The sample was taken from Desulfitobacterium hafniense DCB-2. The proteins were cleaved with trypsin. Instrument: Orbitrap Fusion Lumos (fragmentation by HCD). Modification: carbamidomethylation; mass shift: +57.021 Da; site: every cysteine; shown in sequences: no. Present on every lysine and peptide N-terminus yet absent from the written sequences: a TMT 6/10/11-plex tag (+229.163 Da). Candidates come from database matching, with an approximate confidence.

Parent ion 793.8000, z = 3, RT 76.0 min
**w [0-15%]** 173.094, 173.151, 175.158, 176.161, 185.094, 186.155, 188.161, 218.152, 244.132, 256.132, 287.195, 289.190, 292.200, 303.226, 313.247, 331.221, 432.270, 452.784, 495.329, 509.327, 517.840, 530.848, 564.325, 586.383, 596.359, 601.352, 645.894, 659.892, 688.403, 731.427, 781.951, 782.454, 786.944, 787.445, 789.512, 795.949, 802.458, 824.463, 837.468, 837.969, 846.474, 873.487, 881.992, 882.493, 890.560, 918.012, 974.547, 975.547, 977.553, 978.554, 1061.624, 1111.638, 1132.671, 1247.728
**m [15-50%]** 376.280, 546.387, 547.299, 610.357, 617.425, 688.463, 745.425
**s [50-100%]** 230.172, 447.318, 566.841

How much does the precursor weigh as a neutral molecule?
It comes to 2378.378 Da, via (m/z − 1.00728) × 3.

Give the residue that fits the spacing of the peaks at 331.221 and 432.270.
Gap: 101.049 | Match: threonine (T) | Residue mass: 101.048

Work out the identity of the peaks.
  173.094 int. TA
  230.172 cleaved tag
  244.132 int. SVG
  303.226 a1
  331.221 b1
  376.280 y1
  432.270 b2
  447.318 y2
  452.784 b4 2+
  509.327 b5 2+
  546.387 y3
  547.299 b3
  566.841 b6 2+
  586.383 int. DKL
  601.352 b7-H2O 2+
  610.357 b7 2+
  617.425 y4
  659.892 b8 2+
  688.403 b9 2+
  688.463 y5
  745.425 b10 2+
  786.944 b11-H2O 2+
  787.445 b11-H2O 2+ iso1
  789.512 y6
  795.949 b11 2+
  837.468 b12-H2O 2+
  837.969 b12-H2O 2+ iso1
  846.474 b12 2+
  873.487 b13-NH3 2+
  881.992 b13 2+
  882.493 b13 2+ iso1
  890.560 y7
  1061.624 y9
  1132.671 b6
  1247.728 y11

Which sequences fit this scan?
TTDKLDSVGNTTAAVAK - 0.99

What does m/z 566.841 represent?
The peak at m/z 566.841 is b6 2+: the first 6 residues (TTDKLD), charge 2+.

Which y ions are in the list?
y1, y2, y3, y4, y5, y6, y7, y9 and y11.